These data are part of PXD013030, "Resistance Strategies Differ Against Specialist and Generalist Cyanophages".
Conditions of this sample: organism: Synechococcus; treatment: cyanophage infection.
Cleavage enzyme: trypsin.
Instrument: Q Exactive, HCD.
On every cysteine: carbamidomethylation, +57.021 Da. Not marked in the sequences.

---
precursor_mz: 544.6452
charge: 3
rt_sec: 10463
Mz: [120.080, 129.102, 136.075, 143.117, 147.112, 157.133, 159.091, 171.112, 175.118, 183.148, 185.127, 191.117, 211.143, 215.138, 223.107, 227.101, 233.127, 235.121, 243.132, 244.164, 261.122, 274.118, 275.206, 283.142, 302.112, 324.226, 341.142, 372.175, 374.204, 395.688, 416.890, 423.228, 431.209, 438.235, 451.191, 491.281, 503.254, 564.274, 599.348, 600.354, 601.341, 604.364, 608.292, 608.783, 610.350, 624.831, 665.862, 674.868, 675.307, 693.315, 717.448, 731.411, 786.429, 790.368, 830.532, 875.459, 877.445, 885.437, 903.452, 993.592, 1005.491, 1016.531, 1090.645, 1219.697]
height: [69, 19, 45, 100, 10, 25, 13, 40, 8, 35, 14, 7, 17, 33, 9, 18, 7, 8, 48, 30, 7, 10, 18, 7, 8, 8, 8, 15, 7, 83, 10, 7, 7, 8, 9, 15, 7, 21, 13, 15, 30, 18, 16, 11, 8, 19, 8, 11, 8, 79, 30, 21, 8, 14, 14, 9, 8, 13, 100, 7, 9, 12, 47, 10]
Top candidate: AVLEEPYILLTDKK (confident)
Elemental formula: C76H126N16O23
Mass error: -2.7 ppm
Share of listed intensity explained: 35%
Bonds covered: 11 of 13
Specificity: one end was not made by the enzyme
Fragment annotation:
129.102: y_1-H2O+
136.075: immonium Y
143.117: a_2+
147.112: y_1+
171.112: b_2+
275.206: y_2+
372.175: int. LEE
374.204: int. PYI
491.281: y_4+
601.341: y_10-H2O++
604.364: y_5+
610.350: y_10++
665.862: y_11-H2O++
674.868: y_11++
717.448: y_6+
731.411: y_12++
830.532: y_7+
993.592: y_8+
1090.645: y_9+
1219.697: y_10+